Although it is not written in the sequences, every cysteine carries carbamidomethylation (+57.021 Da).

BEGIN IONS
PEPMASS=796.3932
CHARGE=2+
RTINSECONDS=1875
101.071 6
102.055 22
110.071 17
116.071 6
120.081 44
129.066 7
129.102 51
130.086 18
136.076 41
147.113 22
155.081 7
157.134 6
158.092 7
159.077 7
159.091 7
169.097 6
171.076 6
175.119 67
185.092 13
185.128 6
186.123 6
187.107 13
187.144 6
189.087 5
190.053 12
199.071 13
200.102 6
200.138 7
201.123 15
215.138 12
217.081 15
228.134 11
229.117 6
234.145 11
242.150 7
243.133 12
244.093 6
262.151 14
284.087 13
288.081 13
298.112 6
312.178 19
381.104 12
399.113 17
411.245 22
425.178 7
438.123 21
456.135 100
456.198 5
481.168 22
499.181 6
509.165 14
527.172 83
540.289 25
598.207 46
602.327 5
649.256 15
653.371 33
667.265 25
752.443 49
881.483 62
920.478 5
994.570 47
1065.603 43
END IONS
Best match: [Gln->pyro-Glu]-QGDDGAALEVIEVHR
Estimated confidence: fairly confident
Molecular formula: C67H106N20O25
Calculated mass: 1590.7638 Da
Explained intensity: 65%
Bonds covered: 12 of 14
Protein: 5-hydroxytryptamine receptor 1A (HTR1A, P08908)
Location: 283-297
Precursor neutral mass: 1590.772 Da
Residues the ladder does not order: Q1-D3
Ions assigned: 101.071 -> immonium Q; 102.055 -> immonium E; 110.071 -> immonium H; 129.066 -> int(GA); 157.134 -> int(AL-CO); 158.092 -> y1-NH3; 175.119 -> y1; 185.128 -> int(AL); 200.102 -> int(GAA); 201.123 -> int(EV-CO); 215.138 -> int(LE-CO); 229.117 -> int(EV); 243.133 -> int(LE); 244.093 -> int(DGA); 284.087 -> b3; 288.081 -> int(GDD); 312.178 -> y2; 381.104 -> b4-H2O; 399.113 -> b4; 411.245 -> y3; 438.123 -> b5-H2O; 456.135 -> b5; 499.181 -> a6; 509.165 -> b6-H2O; 527.172 -> b6; 540.289 -> y4; 598.207 -> b7; 653.371 -> y5; 752.443 -> y6; 881.483 -> y7; 994.570 -> y8; 1065.603 -> y9

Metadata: The sample material stems from Homo sapiens. Experimental condition: run type: fraction series; material: post-mortem brain tissue; clinical group: dementia; fraction: ERLIC fraction 12. Protein cleavage by trypsin. Fragmentation technique: HCD.